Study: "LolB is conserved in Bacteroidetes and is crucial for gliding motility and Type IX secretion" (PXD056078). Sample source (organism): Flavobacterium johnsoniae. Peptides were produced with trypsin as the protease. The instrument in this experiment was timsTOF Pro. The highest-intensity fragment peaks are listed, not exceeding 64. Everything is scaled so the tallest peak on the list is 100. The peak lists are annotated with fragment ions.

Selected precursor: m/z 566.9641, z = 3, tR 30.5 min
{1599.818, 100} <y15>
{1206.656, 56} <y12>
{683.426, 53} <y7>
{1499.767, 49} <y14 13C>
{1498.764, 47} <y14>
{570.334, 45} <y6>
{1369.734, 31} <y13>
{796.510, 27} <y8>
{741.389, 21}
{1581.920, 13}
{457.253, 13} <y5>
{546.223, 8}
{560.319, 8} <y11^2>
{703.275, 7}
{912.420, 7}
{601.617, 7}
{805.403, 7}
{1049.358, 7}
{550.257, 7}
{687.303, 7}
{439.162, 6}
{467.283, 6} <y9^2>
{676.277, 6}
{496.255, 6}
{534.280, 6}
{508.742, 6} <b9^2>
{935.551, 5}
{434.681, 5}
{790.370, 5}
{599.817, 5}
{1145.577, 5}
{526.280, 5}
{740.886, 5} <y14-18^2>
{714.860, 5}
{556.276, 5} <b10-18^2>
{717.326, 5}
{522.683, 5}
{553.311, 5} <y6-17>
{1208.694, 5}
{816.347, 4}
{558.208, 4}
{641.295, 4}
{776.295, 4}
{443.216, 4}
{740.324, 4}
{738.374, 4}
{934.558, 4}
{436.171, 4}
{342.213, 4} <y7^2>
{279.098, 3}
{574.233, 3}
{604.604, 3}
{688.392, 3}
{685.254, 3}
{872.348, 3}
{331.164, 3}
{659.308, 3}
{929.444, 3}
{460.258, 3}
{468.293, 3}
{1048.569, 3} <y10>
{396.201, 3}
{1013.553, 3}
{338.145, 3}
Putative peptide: VTEYSADHIIIAT[Dehydrated]GAR, very likely, 85%
Elemental formula: C75H119N21O24 | Calculated monoisotopic mass: 1697.8737 Da | Mass error: -1.9 ppm | Explained intensity: 65% | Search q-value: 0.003 | Residues whose order the peaks leave open: A12-R16